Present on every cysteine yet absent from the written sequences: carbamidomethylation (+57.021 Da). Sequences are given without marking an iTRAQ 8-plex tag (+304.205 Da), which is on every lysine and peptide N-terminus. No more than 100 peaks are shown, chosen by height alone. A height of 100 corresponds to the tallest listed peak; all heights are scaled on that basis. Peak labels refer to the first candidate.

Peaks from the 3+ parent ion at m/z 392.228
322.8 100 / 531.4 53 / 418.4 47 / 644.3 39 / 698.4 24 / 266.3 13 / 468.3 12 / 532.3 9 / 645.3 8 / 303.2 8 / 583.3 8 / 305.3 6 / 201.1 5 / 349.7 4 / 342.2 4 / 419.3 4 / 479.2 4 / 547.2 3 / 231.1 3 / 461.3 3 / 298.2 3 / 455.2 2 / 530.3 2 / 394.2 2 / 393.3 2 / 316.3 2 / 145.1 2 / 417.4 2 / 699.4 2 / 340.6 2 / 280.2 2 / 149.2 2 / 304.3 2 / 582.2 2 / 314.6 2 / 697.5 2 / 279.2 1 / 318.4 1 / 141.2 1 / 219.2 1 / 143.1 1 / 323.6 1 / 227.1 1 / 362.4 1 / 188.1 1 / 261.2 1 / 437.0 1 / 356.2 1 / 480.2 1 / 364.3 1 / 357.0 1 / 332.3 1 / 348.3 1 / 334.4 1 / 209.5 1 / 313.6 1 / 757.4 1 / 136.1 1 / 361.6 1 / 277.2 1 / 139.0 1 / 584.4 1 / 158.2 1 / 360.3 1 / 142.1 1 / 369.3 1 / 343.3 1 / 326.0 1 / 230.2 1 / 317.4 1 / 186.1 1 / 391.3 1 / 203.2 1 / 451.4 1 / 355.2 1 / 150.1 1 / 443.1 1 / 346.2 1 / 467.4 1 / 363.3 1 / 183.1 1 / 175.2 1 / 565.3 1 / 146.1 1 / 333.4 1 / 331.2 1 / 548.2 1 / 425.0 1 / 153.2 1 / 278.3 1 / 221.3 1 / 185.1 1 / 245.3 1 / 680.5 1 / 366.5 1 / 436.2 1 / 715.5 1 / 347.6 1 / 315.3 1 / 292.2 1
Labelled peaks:
- y2, 303.2
- y4, 547.2
- y5, 644.3
- y5^2, 322.8
- b1, 418.4
- b2, 531.4
- b2^2, 266.3
- y4-NH3, 530.3
- b1 iso1, 419.3
- b2 iso1, 532.3
- y4 iso1, 548.2
- y5 iso1, 645.3
Suggested sequence: ILPEDQR
Certainty: likely, 75%
Also possible: IIPEDQR - unlikely, 10%; another sequence or form - unlikely, 15%
Mass alone cannot separate the I and L versions.
Neutral mass: 1173.662 Da

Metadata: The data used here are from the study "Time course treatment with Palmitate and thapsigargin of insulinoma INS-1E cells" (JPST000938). Biological source: Rattus rattus. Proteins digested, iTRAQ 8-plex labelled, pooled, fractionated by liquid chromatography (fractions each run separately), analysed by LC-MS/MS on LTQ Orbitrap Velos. The proteins were cleaved with trypsin. The instrument was LTQ Orbitrap Velos, and the fragmentation method was CID. The fragment scans are low resolution (about ±0.5 m/z).